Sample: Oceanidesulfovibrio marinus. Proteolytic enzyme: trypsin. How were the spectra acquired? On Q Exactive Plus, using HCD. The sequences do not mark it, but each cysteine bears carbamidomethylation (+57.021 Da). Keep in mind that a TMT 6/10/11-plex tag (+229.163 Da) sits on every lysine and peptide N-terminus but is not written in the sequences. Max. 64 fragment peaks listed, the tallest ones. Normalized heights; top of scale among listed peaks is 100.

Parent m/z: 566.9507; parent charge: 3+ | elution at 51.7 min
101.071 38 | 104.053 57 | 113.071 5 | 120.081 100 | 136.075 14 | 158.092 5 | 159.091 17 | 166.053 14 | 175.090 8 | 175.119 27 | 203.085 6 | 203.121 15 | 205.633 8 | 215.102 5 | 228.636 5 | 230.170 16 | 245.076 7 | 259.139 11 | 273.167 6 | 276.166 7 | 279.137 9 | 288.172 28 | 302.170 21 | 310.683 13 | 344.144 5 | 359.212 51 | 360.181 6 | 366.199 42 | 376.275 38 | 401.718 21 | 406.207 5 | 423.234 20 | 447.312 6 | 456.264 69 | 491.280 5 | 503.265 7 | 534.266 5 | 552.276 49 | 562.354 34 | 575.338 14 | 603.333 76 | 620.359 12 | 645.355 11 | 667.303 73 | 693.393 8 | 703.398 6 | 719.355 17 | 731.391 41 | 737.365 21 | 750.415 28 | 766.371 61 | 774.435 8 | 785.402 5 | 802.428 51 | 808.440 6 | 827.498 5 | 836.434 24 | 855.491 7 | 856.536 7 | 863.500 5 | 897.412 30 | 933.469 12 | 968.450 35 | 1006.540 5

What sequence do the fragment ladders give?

In neutral form, the 3+ precursor at m/z 566.9507 has a mass of 1697.830 Da.

With water plus a proton (19.018) as the starting point, the y ladder from the C-terminus reads:
y1 175.119: +156.101 = R
y2 276.166: +101.047 = T
y3 423.234: +147.068 = F
y4 552.276: +129.042 = E
y5 667.303: +115.027 = D
y6 766.371: +99.068 = V
y7 897.412: +131.041 = M
y8 968.450: +71.038 = A
Gap between the last y ion and the whole peptide (MH+): 730.39 = an unresolved gap

b ions: N-terminus first, starting mass one proton (1.007):
b1 359.212: +358.205 = E with the terminal +229.16
b2 456.264: +97.052 = P
b3 603.333: +147.069 = F
b4 731.391: +128.058 = Q
b5 802.428: +71.037 = A
b6 933.469: +131.041 = M

The spectrum is assigned to EPFQAMVDEFTR, calculated mass 1697.829 Da.

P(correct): 0.99
Peaks accounted for:
| m/z | ion |
|---|---|
| 101.071 | Imm-Q |
| 104.053 | Imm-M |
| 120.081 | Imm-F |
| 158.092 | y1-NH3 |
| 175.090 | int AM-CO |
| 175.119 | y1 |
| 203.085 | int AM |
| 215.102 | int VD |
| 230.170 | whole tag |
| 245.076 | int DE |
| 259.139 | y2-NH3 |
| 276.166 | y2 |
| 344.144 | int VDE |
| 359.212 | b1 |
| 406.207 | y3-NH3 |
| 423.234 | y3 |
| 456.264 | b2 |
| 534.266 | y4-H2O |
| 552.276 | y4 |
| 575.338 | a3 |
| 603.333 | b3 |
| 667.303 | y5 |
| 703.398 | a4 |
| 731.391 | b4 |
| 766.371 | y6 |
| 774.435 | a5 |
| 785.402 | b5-NH3 |
| 802.428 | b5 |
| 897.412 | y7 |
| 933.469 | b6 |
| 968.450 | y8 |